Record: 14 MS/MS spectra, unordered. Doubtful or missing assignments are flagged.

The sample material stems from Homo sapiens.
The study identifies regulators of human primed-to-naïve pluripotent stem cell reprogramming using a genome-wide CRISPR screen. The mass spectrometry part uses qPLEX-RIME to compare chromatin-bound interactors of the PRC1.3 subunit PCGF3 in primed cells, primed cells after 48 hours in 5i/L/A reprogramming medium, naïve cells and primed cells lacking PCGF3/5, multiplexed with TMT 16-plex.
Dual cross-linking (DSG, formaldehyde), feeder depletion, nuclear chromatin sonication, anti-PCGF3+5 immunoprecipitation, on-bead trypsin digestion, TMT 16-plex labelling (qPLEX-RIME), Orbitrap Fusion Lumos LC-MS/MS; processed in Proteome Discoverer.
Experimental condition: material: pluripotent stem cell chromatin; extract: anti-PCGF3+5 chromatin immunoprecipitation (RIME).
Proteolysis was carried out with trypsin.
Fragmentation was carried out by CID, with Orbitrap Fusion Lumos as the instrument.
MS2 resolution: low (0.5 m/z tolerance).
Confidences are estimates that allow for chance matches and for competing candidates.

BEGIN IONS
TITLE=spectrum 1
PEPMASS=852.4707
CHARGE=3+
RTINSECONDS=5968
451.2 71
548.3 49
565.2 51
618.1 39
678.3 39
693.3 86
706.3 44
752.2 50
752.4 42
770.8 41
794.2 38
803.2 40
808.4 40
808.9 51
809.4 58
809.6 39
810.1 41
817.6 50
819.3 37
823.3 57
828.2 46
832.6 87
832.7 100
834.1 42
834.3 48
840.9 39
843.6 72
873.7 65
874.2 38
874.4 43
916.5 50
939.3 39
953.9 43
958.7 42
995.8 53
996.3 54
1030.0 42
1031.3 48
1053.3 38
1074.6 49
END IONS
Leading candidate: [TMTpro]-AIK[Glutaryl]MLVLDEADEMLNK[TMTpro]
Posterior probability: 40%
Explained peaks:
y1 451.2
y2 565.2
y3 678.3
y4 809.4
b6 1074.6
b10++ 752.2
b12++ 873.7
b13++ 939.3
b14++ 996.3
b15++ or y6 1053.3

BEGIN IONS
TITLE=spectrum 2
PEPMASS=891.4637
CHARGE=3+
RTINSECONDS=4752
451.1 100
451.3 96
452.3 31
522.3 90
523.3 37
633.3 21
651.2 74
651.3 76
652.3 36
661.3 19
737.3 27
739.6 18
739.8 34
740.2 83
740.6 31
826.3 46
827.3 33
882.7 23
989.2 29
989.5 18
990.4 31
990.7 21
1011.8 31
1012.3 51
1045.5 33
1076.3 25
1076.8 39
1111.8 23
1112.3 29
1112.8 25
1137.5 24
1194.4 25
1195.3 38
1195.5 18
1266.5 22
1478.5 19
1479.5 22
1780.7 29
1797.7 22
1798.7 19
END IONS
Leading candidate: [TMTpro]-GFAFVYFENVDDAK[Glutaryl]EAK[TMTpro]
Posterior probability: 40%
Explained peaks:
y1 451.1
y2 522.3
y3 651.3
y7 1194.4
b5 826.3
b6 989.2
b10 1478.5
b10++ 740.2
b14++ 1011.8
b15++ 1076.3
b16++ 1111.8
b8++ or y3-H2O 633.3
y2 13C 523.3
y3 13C 652.3

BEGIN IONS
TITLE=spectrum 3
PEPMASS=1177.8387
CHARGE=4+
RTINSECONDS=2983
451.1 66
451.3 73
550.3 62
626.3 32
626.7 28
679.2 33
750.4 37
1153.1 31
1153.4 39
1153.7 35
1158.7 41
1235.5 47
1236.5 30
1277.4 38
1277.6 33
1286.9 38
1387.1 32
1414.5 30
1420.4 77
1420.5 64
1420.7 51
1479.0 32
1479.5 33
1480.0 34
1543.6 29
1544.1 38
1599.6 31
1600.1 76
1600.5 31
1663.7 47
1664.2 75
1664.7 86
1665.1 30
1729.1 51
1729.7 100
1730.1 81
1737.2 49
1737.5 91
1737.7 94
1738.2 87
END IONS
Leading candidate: [TMTpro]-TQHEEFVTSLAQQQQQQQQQQQQLQMPQM[Oxidation]EAEVK[TMTpro] with an M+1 precursor
Posterior probability: 15%
Close rivals: [TMTpro]-TQHEEFVTSLAQQQQQQQQQQQ[Deamidated]QLQMPQM[Oxidation]EAEVK[TMTpro] (10%); [TMTpro]-TQHEEFVTSLAQQQQQQQQQQQQ[Deamidated]LQMPQM[Oxidation]EAEVK[TMTpro] (10%); [TMTpro]-TQ[Deamidated]HEEFVTSLAQQQQQQQQQQQQLQMPQM[Oxidation]EAEVK[TMTpro] (5%)
Explained peaks (top candidate):
y1 451.3
y2 550.3
y3 679.2
y4 750.4
y8++ 626.3
b17++ 1158.7
b19++ 1286.9
b21++ 1414.5
b22++ 1479.0
b24++ 1599.6
b26++ 1729.1

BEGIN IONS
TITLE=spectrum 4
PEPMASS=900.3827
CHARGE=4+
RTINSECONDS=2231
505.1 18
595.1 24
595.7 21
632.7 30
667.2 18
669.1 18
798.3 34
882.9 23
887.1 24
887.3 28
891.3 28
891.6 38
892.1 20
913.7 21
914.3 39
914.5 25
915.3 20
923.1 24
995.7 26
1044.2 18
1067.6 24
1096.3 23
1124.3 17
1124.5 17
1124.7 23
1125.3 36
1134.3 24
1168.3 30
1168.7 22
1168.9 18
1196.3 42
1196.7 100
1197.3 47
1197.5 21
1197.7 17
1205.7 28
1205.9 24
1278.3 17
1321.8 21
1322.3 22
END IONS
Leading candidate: no confident match

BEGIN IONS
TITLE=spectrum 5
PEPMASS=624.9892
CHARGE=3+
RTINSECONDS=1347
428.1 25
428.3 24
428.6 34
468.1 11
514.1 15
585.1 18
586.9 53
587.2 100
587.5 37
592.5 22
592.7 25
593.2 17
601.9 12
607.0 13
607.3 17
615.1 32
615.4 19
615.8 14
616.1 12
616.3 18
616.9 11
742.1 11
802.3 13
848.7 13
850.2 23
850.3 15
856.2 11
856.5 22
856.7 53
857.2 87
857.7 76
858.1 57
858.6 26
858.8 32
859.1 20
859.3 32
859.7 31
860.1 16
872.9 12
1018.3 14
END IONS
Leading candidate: [TMTpro]-YYGGGSEGGRAPK[Glutaryl]R
Posterior probability: 35%
Explained peaks:
y3 514.1
y7++ 428.6
y11++ 593.2
b5 802.3
b13++ 850.2

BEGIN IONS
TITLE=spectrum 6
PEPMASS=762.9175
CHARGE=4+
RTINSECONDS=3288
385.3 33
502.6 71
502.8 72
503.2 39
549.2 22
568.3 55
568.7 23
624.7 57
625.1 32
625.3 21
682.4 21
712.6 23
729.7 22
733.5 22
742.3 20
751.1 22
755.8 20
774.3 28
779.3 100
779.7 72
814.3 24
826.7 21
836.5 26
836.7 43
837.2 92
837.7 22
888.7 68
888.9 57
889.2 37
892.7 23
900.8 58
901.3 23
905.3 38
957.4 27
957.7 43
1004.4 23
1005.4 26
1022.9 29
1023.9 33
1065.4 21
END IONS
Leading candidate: [TMTpro]-AGVK[Glutaryl]MVMIQDGPQNTGADK[TMTpro]PLR
Posterior probability: 40%
Explained peaks:
y3 385.3
y11++ 751.1
y12++ 779.3
y13++ 837.2
y14++ 900.8
y15++ 957.7
y16++ 1022.9
y16+++ 682.4
b4 774.3
b5 905.3
b6 1004.4
b6++ 502.8
b7++ 568.3
b8++ 624.7
b16++ 1023.9
b19+++ 888.7
b12-H2O++ 814.3

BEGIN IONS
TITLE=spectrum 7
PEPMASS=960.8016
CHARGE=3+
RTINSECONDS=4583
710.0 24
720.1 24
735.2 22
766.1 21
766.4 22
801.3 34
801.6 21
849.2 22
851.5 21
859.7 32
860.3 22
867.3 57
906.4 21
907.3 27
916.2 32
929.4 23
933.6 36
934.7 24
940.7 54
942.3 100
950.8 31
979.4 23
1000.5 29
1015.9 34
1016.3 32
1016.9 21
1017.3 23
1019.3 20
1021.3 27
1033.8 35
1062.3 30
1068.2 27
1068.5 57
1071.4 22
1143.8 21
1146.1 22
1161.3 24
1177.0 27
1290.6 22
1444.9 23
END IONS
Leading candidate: [TMTpro]-K[Glutaryl]MQQNIQELEEQLEEEESAR with an M+1 precursor
Posterior probability: 40%
Explained peaks:
y6 720.1
y7 849.2
y14++ 859.7
y15++ 916.2
b6 1161.3
b8++ 710.0
b9++ 766.4
b13++ 1015.9
b14-H2O++ 1071.4
a4 906.4

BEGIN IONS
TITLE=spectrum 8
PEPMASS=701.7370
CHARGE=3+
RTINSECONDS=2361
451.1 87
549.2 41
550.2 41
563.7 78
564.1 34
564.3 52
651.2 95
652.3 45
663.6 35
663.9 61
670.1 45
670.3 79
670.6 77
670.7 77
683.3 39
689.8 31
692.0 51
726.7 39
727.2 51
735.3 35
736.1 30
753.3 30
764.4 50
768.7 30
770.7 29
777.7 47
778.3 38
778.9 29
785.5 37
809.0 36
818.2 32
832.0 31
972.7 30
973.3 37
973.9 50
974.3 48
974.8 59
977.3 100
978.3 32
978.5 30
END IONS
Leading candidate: [TMTpro]-EDSVK[Glutaryl]PGAHLTVK[TMTpro]
Posterior probability: 90%
Explained peaks:
y1 451.1
y2 550.2
y3 651.2
y4 764.4
y8++ 563.7
y11++ 778.3
b2 549.2
b5 977.3
b9++ 670.3
b10++ 727.2
y3 13C 652.3
b5 13C 978.3

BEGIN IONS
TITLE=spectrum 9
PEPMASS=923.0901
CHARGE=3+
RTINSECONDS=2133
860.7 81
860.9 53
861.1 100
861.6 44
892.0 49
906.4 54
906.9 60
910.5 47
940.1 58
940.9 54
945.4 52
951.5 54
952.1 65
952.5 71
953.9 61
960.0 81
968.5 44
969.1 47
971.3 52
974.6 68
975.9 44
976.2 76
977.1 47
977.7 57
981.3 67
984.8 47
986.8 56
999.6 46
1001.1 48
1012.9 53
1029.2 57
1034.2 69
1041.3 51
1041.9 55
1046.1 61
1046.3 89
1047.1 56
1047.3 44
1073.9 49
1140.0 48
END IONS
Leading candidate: [TMTpro]-NMGGPYGGGNYGP[Oxidation]GGSGGSGGYGGR[Methyl]SR
Posterior probability: 15%
Close rivals: [TMTpro]-NM[Oxidation]GGPYGGGNYGPGGSGGSGGYGGR[Methyl]SR (15%)
Explained peaks (top candidate):
y9 910.5
b23++ 1140.0

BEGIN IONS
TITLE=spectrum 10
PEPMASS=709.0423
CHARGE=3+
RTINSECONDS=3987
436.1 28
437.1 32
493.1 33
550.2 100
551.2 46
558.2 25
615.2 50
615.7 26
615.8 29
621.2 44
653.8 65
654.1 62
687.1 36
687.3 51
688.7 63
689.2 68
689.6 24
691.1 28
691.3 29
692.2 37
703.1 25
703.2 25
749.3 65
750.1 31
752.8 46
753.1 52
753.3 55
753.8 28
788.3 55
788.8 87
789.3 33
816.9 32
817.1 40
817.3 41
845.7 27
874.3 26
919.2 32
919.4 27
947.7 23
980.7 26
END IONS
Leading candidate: [TMTpro]-S[Dehydrated]ISISVAGGGGGFGAAGGFGGR
Posterior probability: 15%
Close rivals: [TMTpro]-SIS[Dehydrated]ISVAGGGGGFGAAGGFGGR (15%); [TMTpro]-SISIS[Dehydrated]VAGGGGGFGAAGGFGGR (10%)
Explained peaks (top candidate):
y4 436.1
y5 493.1
y6 550.2
y7 621.2
y8 692.2
y9 749.3
b4 687.3
b12++ 615.2
b13++ 689.2
b15++ 753.3
b16++ 788.8
b17++ 817.3
b18++ 845.7
b19++ 919.2
b20++ 947.7
precursor-H2O+++ 703.2
y6 13C 551.2

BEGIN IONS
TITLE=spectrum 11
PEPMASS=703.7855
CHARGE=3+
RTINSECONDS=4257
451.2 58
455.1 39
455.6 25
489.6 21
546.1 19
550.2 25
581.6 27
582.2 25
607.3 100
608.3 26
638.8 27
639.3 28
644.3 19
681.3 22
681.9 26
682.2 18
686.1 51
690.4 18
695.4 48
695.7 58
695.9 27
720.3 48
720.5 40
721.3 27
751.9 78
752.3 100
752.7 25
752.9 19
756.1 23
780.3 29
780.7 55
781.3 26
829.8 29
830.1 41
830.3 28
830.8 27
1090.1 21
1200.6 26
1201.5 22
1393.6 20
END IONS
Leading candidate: [TMTpro]-LLIHQS[Dehydrated]LAGGIIGVK[TMTpro]
Posterior probability: 90%
Explained peaks:
y1 451.2
y2 550.2
y3 607.3
y4 720.3
y10 1200.6
b3 644.3
b5++ 455.1
b7++ 546.1
b8++ 581.6
b10++ 639.3
b11++ 695.7
b12++ 752.3
b13++ 780.7
b14++ 830.1
b6++ or y12+++ 489.6
y3 13C 608.3
y10 13C 1201.5

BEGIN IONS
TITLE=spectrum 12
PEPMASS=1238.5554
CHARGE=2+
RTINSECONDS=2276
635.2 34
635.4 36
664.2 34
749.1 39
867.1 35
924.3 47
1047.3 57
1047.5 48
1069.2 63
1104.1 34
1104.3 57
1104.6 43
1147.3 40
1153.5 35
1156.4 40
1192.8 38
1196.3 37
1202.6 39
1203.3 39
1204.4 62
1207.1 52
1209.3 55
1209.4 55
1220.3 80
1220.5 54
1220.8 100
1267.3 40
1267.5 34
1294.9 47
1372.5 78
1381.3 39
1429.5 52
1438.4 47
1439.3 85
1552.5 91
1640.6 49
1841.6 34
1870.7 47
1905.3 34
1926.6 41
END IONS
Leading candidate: [TMTpro]-NMGGPYGGGNYGPGGSGGS[Dehydrated]GGYGGR
Posterior probability: 30%
Explained peaks:
y7 635.2
y9 749.1
y13 1047.3
y14 1104.3
y15 1267.3
y16 1381.3
y17 1438.4
y19 1552.5
y23 1926.6
b4 664.2
b6 924.3
b10 1209.4
b11 1372.5
b12 1429.5
b15 1640.6
b18 1841.6

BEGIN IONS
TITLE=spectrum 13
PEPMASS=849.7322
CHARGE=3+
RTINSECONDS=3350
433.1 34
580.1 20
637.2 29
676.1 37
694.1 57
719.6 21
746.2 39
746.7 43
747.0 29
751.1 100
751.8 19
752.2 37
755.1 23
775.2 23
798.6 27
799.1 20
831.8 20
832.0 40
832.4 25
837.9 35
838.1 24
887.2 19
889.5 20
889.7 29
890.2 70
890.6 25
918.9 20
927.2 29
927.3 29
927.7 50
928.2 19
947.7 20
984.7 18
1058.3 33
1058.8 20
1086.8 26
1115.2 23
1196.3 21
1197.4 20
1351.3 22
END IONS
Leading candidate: [TMTpro]-GYSYGGGSGGGFSASSLGGGFGGGSR
Posterior probability: 90%
Explained peaks:
y5 433.1
y6 580.1
y7 637.2
y8 694.1
y9 751.1
y14 1196.3
y22++ 887.2
b4 775.2
b5 832.4
b12 1351.3
b13++ 719.6
b14++ 755.1
b15++ 798.6
b18++ 927.7
b20++ 984.7
b21++ 1058.3
b22++ 1086.8
b23++ 1115.2
b14-H2O++ 746.2
b17-H2O++ 889.7
b12++ or y8-H2O 676.1
y14 13C 1197.4

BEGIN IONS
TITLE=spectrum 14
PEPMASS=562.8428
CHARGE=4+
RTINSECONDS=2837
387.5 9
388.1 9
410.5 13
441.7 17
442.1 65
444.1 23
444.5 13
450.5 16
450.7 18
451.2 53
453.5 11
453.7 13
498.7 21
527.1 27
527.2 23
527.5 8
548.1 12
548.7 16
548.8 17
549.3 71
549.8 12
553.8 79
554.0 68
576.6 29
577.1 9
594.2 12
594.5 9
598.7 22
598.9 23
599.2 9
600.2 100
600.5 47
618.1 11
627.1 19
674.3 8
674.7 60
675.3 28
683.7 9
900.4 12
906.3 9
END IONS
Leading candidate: [TMTpro]-TAAENDFVVLK[TMTpro]K[TMTpro] with an M+1 precursor
Posterior probability: 75%
Explained peaks:
b3 548.7
b7++ 527.5
b8++ 577.1
b10-H2O++ 674.3